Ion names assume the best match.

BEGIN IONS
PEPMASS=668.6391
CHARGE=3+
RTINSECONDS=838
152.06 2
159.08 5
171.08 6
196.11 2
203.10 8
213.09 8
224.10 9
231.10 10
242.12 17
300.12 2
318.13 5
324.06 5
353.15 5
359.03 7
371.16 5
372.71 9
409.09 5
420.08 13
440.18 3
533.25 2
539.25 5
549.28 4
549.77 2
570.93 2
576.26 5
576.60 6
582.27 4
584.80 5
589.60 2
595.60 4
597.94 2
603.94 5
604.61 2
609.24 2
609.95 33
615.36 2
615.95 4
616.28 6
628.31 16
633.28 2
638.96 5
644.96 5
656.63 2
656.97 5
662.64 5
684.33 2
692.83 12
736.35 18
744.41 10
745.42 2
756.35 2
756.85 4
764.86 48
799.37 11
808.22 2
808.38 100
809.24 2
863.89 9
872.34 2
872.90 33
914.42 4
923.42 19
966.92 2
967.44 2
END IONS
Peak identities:
b2	159.08
internal TE-CO	203.10
internal TE-H2O	213.09
internal TE	231.10
b3-H2O	242.12
internal STE-H2O	300.12
internal STE	318.13
b4-H2O	371.16
y7(2+)	372.71
y10(2+)	549.28
y17(3+)	582.27
y11(2+)	584.80
y18(3+)	615.95
y18(3+) iso1	616.28
y12(2+)	628.31
y19(3+)	644.96
parent-H2O(3+)	662.64
y13-NH3(2+)	684.33
y13(2+)	692.83
y14(2+)	736.35
y7	744.41
y15-NH3(2+)	756.35
y15(2+)	764.86
y16-H2O(2+)	799.37
y16(2+)	808.38
y17-H2O(2+)	863.89
y17(2+)	872.90
y18-H2O(2+)	914.42
y18(2+)	923.42
Leading candidate: ASTESGSESATHDSSAPRAR (99%)
Modified residues: none
Calculated monoisotopic mass: 2002.8940 Da
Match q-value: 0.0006
Protein: Small ribosomal subunit protein bS1m (Mrps28, Q9CY16)
Location: 29-48
Protein's organism: Mus musculus
Observed mass: 2002.895 Da
Order not shown by the fragments: T11-D13, S14-R20

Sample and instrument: Species of origin: Mus musculus. Recorded for this sample: material: primary hepatocytes; genotype: liver-specific Cluh knockout. Proteins were proteolysed with trypsin. MS instrument: Q Exactive | fragmentation: HCD.